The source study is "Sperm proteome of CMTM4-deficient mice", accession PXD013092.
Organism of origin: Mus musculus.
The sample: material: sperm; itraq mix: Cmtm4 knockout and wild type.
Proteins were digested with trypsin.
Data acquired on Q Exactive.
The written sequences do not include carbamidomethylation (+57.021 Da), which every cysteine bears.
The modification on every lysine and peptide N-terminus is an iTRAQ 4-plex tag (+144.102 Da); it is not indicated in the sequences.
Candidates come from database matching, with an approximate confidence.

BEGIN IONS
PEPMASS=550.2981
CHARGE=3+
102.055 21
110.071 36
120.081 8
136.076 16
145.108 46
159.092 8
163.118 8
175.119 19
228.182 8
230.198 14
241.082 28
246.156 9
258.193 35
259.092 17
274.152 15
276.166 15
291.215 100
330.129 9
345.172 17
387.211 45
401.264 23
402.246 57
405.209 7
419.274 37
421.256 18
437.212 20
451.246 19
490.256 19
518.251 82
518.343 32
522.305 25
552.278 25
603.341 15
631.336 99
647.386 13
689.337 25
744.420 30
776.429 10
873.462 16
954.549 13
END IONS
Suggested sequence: NQMLIEEEVQK (prob. 99%)
PTMs: only the fixed ones
Formula: C65[13C]6H121N17[15N]2O23S
Explained intensity: 65%
Cleavages seen: 9 of 10
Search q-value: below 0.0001
Protein: Ubiquitin carboxyl-terminal hydrolase isozyme L5 (Uchl5, Q9WUP7)
Taxon: Mus musculus
Marked peaks: 291.215 is y1 +K | 419.274 is y2 +Q | 518.343 is y3 +V | 647.386 is y4 +E | 776.429 is y5 +E | 387.211 is b2 +NQ | 518.251 is b3 +M | 631.336 is b4 +L | 744.420 is b5 +I | 873.462 is b6 +E | 401.264 is y2-H2O | 402.246 is y2-NH3 | 490.256 is a3 | 603.341 is a4 | 241.082 is int(EE-H2O) | 259.092 is int(EE) | 102.055 is E immonium | 145.108 is whole tag